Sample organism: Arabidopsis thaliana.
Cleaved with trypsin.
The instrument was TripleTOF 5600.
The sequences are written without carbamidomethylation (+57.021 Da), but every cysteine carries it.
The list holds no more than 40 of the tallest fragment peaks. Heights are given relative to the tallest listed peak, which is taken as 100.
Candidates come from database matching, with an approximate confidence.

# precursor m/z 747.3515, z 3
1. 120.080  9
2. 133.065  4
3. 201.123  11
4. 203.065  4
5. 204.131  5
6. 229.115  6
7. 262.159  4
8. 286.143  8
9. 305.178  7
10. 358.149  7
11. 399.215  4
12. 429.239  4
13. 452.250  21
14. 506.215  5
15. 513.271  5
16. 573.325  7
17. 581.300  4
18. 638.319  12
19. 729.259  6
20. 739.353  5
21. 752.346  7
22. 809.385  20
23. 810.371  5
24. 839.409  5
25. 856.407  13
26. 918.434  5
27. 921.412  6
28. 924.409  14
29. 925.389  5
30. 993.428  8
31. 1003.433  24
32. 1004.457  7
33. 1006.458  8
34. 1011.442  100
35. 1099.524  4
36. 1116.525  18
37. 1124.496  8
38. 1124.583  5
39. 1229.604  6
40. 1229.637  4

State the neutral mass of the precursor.
It is 2239.033 Da, since (m/z − 1.00728) × 3 gives that value.

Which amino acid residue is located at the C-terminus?
K = lysine.

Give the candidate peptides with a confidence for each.
#1 DLGINDEVM(+15.99)LLSDGNGEFTGK [99%]

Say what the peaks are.
204.131 y2, 305.178 y3, 452.250 y4, 581.300 y5, 638.319 y6, 752.346 y7, 809.385 y8, 924.409 y9, 1011.442 y10, 506.215 y10++, 921.412 y17++, 1006.458 y19++, 229.115 b2, 286.143 b3, 513.271 b5, 856.407 b8, 1003.433 b9, 1116.525 b10, 1229.604 b11, 993.428 y10-H2O, 201.123 a2, 203.065 SD internal, 120.080 immonium F